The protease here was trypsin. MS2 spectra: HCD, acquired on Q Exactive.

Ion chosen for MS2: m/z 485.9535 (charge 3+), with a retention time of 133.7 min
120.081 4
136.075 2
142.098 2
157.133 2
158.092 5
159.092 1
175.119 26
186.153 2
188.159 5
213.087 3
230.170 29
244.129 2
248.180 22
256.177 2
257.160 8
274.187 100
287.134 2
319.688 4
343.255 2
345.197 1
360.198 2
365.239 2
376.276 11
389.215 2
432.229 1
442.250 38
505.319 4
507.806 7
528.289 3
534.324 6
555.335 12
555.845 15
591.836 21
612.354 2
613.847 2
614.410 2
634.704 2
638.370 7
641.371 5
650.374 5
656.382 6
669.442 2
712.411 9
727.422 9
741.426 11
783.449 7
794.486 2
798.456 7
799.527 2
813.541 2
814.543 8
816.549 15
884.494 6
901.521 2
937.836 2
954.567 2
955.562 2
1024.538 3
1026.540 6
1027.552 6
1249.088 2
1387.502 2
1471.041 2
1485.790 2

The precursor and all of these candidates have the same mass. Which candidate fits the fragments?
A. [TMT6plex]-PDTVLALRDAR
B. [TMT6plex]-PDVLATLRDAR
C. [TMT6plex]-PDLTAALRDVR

C, that is, [TMT6plex]-PDLTAALRDVR.

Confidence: 99%
Annotated peaks: y2 = 274.19; b2 = 442.25; intact tag = 230.17; y1 = 175.12; b9++ = 591.84; b3 = 555.34; b5 = 727.42; y6-NH3 = 712.41; y2-NH3 = 257.16; y9++ = 507.81; b4-H2O = 638.37; y7-NH3 = 783.45; b6 = 798.46; b4 = 656.38; y8-NH3 = 884.49; b8++ = 534.32; y1-NH3 = 158.09; b10++ = 641.37; y4-NH3 = 528.29; y3 = 389.22; y8 = 901.52; internal TAA = 244.13; y2-H2O = 256.18